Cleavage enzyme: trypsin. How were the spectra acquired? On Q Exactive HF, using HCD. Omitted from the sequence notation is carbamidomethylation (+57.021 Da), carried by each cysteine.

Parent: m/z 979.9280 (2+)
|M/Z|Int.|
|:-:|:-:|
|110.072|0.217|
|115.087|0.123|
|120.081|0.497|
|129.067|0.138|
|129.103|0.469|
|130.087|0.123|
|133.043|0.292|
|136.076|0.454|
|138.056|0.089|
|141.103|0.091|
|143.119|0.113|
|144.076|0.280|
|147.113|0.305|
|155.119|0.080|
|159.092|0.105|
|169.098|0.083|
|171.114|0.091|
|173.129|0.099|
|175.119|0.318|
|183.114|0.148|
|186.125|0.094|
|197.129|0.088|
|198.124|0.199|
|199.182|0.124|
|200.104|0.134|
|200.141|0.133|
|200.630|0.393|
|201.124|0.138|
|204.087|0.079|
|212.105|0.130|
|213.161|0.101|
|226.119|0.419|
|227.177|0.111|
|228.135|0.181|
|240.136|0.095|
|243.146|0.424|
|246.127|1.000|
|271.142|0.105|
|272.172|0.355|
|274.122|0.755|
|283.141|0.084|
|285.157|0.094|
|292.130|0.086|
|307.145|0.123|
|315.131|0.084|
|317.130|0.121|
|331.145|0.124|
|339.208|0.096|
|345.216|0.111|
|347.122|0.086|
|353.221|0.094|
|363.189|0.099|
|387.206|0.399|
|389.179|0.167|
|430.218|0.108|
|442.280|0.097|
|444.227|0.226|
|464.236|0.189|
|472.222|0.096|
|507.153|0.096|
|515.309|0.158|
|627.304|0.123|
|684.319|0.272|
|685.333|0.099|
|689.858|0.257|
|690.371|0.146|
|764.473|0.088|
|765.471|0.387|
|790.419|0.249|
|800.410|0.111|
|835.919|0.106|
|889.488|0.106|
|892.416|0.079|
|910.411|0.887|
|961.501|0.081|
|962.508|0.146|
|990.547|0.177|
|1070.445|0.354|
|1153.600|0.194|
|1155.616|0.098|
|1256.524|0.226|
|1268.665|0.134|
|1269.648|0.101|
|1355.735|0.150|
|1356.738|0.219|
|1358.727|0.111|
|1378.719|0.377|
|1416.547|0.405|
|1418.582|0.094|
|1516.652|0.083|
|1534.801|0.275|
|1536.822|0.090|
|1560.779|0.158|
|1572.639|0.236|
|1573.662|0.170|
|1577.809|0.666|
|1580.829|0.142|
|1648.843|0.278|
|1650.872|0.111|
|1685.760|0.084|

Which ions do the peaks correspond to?
246.127 (a2), 910.411 (y8), 274.122 (b2), 129.103 (y1-H2O), 136.076 (immonium Y), 1416.547 (y11), 387.206 (b3), 1070.445 (y9), 147.113 (y1), 133.043 (a1), 684.319 (y6), 1572.639 (y13), 1256.524 (y10), 444.227 (b4), 464.236 (y4), 130.087 (y1-NH3), 627.304 (y5), 317.130 (int. GVC), 159.092 (immonium W), 363.189 (y3), 892.416 (y8-H2O)

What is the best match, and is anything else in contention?
CLLGVCWCPEGYTSEK (prob. 0.99)

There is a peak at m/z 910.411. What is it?
The peak at m/z 910.411 is the ion y8, which here means the last 8 residues (PEGYTSEK), charge 1+.

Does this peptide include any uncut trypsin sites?
It has none.